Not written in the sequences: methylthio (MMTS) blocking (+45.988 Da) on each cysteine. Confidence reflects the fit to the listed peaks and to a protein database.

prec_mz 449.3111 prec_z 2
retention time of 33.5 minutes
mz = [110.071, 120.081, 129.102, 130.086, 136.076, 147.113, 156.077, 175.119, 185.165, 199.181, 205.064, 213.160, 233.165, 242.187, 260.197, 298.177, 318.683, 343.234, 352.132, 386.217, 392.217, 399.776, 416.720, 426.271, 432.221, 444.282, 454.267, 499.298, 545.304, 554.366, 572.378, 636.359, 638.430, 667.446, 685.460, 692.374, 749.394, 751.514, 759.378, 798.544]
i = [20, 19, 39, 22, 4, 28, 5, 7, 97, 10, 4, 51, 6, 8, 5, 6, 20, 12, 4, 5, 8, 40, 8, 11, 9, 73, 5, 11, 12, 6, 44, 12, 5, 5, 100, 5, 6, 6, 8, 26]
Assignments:
ion	m/z
y6	685.46
a2	185.17
y4	444.28
b2	213.16
y5	572.38
y7++	399.78
y1-H2O	129.10
y1	147.11
y7	798.54
y1-NH3	130.09
y6++	343.23
y4-H2O	426.27
y2-H2O	242.19
b7	751.51
y5-H2O	554.37
internal PSI	298.18
y6-H2O	667.45
y2	260.20
Suggested sequence: VLIKPSIK
Posterior probability: 99%
Monoisotopic mass: 896.6059 Da
Matched intensity: 75%
Cleavages seen: 6 of 7
Source protein: Flavin-containing monooxygenase 1 (Fmo1, P36365)
Location: 297-304

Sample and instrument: Sampled organism(s): Rattus norvegicus. Sample conditions: strain: BXH6 recombinant inbred; material: liver; genotype: wild type. The peptides come from proteins digested with trypsin. Acquisition details: instrument Orbitrap Exploris 480, fragmentation HCD.